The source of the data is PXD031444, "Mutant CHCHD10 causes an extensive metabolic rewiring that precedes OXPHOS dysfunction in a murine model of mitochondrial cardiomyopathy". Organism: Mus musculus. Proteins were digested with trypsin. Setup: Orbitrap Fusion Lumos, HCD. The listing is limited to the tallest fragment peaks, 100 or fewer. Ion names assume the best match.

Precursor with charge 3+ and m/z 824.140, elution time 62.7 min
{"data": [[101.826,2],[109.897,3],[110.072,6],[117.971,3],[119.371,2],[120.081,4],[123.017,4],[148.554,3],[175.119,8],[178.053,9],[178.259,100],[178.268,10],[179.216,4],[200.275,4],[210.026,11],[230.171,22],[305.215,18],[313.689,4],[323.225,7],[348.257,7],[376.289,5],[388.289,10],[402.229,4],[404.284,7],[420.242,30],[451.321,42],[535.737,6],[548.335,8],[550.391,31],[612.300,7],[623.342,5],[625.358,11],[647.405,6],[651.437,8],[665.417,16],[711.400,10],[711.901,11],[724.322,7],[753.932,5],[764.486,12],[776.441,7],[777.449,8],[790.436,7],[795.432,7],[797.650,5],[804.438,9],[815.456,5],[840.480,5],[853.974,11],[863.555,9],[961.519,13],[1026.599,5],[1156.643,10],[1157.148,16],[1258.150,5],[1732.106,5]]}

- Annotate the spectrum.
    451.32 y1
  550.39 y2
  665.42 y3
  764.49 y4
  863.56 y5
  420.24 b1
  625.36 b7^2
  711.40 b9^2
  804.44 b10^2
  853.97 b11^2
  647.41 y3-H2O
  795.43 b10-H2O^2
  305.22 whole tag
  711.90 b9^2 M+1

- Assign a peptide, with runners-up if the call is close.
  [TMTpro]-DGPGGK[TMTpro]EATWVVDVK[TMTpro], probability 0.99